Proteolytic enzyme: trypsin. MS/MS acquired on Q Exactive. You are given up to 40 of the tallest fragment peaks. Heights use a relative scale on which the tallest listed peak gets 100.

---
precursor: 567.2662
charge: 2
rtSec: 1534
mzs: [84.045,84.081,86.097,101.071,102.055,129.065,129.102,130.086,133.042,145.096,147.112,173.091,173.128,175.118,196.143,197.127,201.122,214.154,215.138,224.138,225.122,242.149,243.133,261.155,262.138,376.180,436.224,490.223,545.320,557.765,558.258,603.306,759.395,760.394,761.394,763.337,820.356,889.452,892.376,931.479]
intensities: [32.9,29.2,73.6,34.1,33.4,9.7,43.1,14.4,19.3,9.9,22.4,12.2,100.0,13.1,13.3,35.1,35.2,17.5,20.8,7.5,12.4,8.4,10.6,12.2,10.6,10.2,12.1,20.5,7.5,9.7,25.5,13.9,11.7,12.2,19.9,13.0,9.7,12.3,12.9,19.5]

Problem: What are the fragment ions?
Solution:
* 147.112 = y1
* 262.138 = y2
* 376.180 = y3
* 490.223 = y4
* 603.306 = y5
* 763.337 = y6
* 892.376 = y7
* 242.149 = b2
* 129.102 = y1-18
* 130.086 = y1-17
* 224.138 = b2-18
* 225.122 = b2-17
* 101.071 = a1
* 214.154 = a2
* 558.258 = precursor-18^2
* 84.045 = Imm-E-18
* 84.081 = Imm-K-17
* 86.097 = Imm-L/I
* 102.055 = Imm-E
* 133.042 = Imm-C(cam)

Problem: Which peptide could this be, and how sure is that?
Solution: QLEC(cam)LNNDK (confidence 0.99)

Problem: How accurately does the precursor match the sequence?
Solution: The theoretical value, m/z 567.2664, yields a relative error of -0.4 ppm.

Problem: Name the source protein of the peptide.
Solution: Intermediate filament protein ON3-like (LOC115585627, A0A671YCQ4), residues 130 to 138.

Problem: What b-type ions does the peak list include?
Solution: b2.